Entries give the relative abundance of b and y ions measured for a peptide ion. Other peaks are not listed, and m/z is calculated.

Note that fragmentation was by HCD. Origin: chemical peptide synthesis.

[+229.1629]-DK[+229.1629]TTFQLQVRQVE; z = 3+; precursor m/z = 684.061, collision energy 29
148.060/160 [y1],
247.129/100 [y2],
345.197/320 [b1],
351.731/180 [b2^2],
375.187/40 [y3],
402.255/230 [b3^2],
452.779/630 [b4^2],
526.313/480 [b5^2],
531.289/140 [y4],
590.342/1000 [b6^2],
630.357/180 [y5],
646.884/640 [b7^2],
674.865/30 [y11^2],
710.914/690 [b8^2],
758.416/250 [y6],
760.448/300 [b9^2],
838.498/80 [b10^2],
853.494/300 [y12^2],
871.500/280 [y7],
902.528/90 [b11^2],
952.062/30 [b12^2],
999.558/180 [y8],
1051.619/30 [b5],
1146.627/130 [y9],
1247.674/60 [y10],
1348.722/50 [y11]

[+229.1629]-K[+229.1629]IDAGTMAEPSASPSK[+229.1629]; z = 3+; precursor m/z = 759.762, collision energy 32
280.684/80 [y3^2],
294.218/10 [b1^2],
324.200/30 [y4^2],
350.760/20 [b2^2],
376.276/80 [y1],
408.273/290 [b3^2],
443.792/30 [b4^2],
451.761/210 [y7^2],
463.308/70 [y2],
472.302/40 [b5^2],
522.826/240 [b6^2],
560.361/650 [y3],
587.428/40 [b1],
588.347/360 [b7^2],
623.865/530 [b8^2],
647.393/300 [y4],
688.386/1000 [b9^2],
700.512/20 [b2],
718.430/150 [y5],
736.913/70 [b10^2],
780.429/60 [b11^2],
805.462/140 [y6],
815.539/60 [b3],
815.947/40 [b12^2],
859.463/60 [b13^2],
886.576/20 [b4],
902.514/660 [y7],
943.598/20 [b5],
1031.557/60 [y8],
1044.645/50 [b6],
1102.594/50 [y9],
1175.686/50 [b7],
1233.635/10 [y10],
1246.723/70 [b8],
1375.766/190 [b9],
1462.741/10 [y13]

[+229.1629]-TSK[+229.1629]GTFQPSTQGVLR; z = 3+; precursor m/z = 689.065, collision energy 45
175.119/1000 [y1],
288.203/120 [y2],
331.218/270 [b1],
387.271/60 [y3],
388.258/80 [b3^2],
416.768/110 [b4^2],
418.250/160 [b2],
444.293/230 [y4],
467.292/490 [b5^2],
540.826/420 [b6^2],
572.352/150 [y5],
604.856/810 [b7^2],
653.382/30 [b8^2],
673.399/170 [y6],
696.898/90 [b9^2],
747.422/70 [b10^2],
760.431/250 [y7],
775.508/60 [b3],
811.451/40 [b11^2],
824.473/30 [y13^2],
832.529/60 [b4],
839.962/20 [b12^2],
857.484/820 [y8],
867.989/20 [y14^2],
933.577/70 [b5],
946.038/20 [b14^2],
985.543/120 [y9],
1080.645/70 [b6],
1132.611/130 [y10],
1208.704/110 [b7],
1233.659/50 [y11],
1290.680/140 [y12],
1678.917/30 [b12]

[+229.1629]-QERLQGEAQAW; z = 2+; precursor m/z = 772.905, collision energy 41
205.097/620 [y1],
276.134/200 [y2],
358.229/340 [b1],
442.761/110 [b5^2],
471.272/90 [b6^2],
487.271/330 [b2],
535.793/1000 [b7^2],
571.312/290 [b8^2],
635.341/510 [b9^2],
643.372/160 [b3],
670.860/40 [b10^2],
756.457/140 [b4],
941.537/110 [b6],
1058.538/100 [y9],
1070.579/590 [b7],
1141.616/310 [b8],
1187.580/90 [y10],
1269.675/100 [b9]

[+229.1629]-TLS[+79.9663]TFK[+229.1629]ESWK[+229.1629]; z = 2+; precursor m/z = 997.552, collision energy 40
331.218/910 [b1],
376.276/1000 [y1],
444.302/600 [b2],
562.355/350 [y2],
568.347/90 [y5^2],
641.882/70 [y6^2],
649.387/620 [y3],
692.405/130 [y7^2],
778.430/420 [y4],
1135.688/180 [y5],
1383.804/80 [y7]

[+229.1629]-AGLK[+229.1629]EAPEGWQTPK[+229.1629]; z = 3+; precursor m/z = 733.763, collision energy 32
237.168/60 [y2^2],
301.207/80 [b1],
358.229/30 [b2],
376.276/170 [y1],
414.789/70 [b4^2],
471.313/50 [b3],
473.328/1000 [y2],
479.310/470 [b5^2],
514.829/580 [b6^2],
563.355/60 [b7^2],
574.376/340 [y3],
586.319/90 [y8^2],
621.838/10 [y9^2],
627.877/420 [b8^2],
656.387/310 [b9^2],
702.435/190 [y4],
749.427/310 [b10^2],
813.456/470 [b11^2],
828.571/30 [b4],
863.980/290 [b12^2],
864.988/70 [y11^2],
888.514/60 [y5],
921.530/30 [y12^2],
945.536/180 [y6],
950.041/100 [y13^2],
957.613/110 [b5],
1028.651/150 [b6],
1074.578/40 [y7],
1171.631/210 [y8],
1242.668/70 [y9],
1254.746/30 [b8],
1311.767/40 [b9],
1371.711/20 [y10],
1497.847/30 [b10],
1625.905/20 [b11],
1726.953/20 [b12]

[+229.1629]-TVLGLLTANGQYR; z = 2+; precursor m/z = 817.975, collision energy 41
175.119/610 [y1],
331.218/1000 [b1],
338.182/90 [y2],
430.286/790 [b2],
466.241/30 [y3],
523.262/130 [y4],
543.370/340 [b3],
600.392/790 [b4],
637.305/70 [y5],
708.342/150 [y6],
713.476/670 [b5],
809.390/150 [y7],
826.560/260 [b6],
922.474/160 [y8],
927.608/150 [b7],
1035.558/100 [y9],
1092.580/410 [y10],
1169.709/40 [b10],
1205.664/280 [y11],
1304.732/180 [y12]

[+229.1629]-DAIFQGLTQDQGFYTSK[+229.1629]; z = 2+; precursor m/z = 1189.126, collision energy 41
345.197/900 [b1],
376.276/180 [y1],
416.234/1000 [b2],
463.308/150 [y2],
529.318/580 [b3],
564.355/130 [y3],
676.387/210 [b4],
727.419/70 [y4],
804.445/130 [b5],
861.467/150 [b6],
874.487/10 [y5],
931.509/40 [y6],
974.551/40 [b7],
1059.567/20 [y7],
1075.599/20 [b8],
1318.684/20 [b10]

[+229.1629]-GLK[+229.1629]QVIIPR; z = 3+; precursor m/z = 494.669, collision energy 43
175.119/750 [y1],
272.172/380 [y2],
287.192/120 [b1],
379.270/300 [b3^2],
385.256/110 [y3],
400.276/230 [b2],
443.300/1000 [b4^2],
492.834/980 [b5^2],
498.340/150 [y4],
541.866/40 [y7^2],
549.376/420 [b6^2],
597.408/130 [y5],
598.408/80 [y8^2],
605.918/60 [b7^2],
725.467/140 [y6],
885.592/50 [b4]

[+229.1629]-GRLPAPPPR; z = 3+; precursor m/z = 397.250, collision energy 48
175.119/984 [y1],
185.116/31 [y3^2],
222.150/1000 [b2^2],
233.642/62 [y4^2],
272.172/415 [y2],
278.692/261 [b3^2],
287.192/385 [b1],
327.218/277 [b4^2],
362.737/415 [b5^2],
369.224/584 [y3],
411.263/15 [b6^2],
443.293/77 [b2],
466.277/492 [y4],
537.314/138 [y5],
556.377/15 [b3],
634.367/154 [y6],
653.430/77 [b4]

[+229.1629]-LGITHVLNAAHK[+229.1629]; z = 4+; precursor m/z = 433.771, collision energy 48
257.171/390 [y2^2],
292.690/60 [y3^2],
328.208/30 [y4^2],
343.254/380 [b1],
376.237/210 [b5^2],
376.276/860 [y1],
385.230/20 [y5^2],
400.276/1000 [b2],
425.771/50 [b6^2],
441.772/10 [y6^2],
513.360/580 [b3],
584.372/70 [y3],
614.407/470 [b4],
655.409/30 [y4],
751.466/60 [b5],
769.452/20 [y5]

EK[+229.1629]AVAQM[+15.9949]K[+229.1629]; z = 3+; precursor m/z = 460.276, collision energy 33
279.676/100 [b3^2],
361.707/110 [y4^2],
376.276/490 [y1],
487.308/340 [b2],
523.311/580 [y2],
558.345/1000 [b3],
651.370/330 [y3],
657.413/360 [b4],
722.407/340 [y4],
728.450/160 [b5]

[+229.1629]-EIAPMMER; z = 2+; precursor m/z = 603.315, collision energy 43
175.119/1000 [y1],
304.162/80 [y2],
332.151/10 [y5^2],
359.213/810 [b1],
435.202/50 [y3],
472.297/470 [b2],
543.334/870 [b3],
566.242/20 [y4],
640.387/100 [b4],
663.295/160 [y5],
734.332/120 [y6],
771.427/230 [b5],
847.416/180 [y7],
902.468/40 [b6]

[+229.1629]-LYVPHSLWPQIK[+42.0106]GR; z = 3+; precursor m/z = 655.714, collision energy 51
175.119/110 [y1],
232.140/40 [y2],
343.254/480 [b1],
402.246/60 [y3],
420.252/30 [b5^2],
463.764/20 [y7^2],
506.318/1000 [b2],
515.330/50 [y4],
605.386/1000 [b3],
643.389/40 [y5],
702.439/20 [b4],
740.441/200 [y6],
926.530/40 [b6],
1126.637/20 [y9]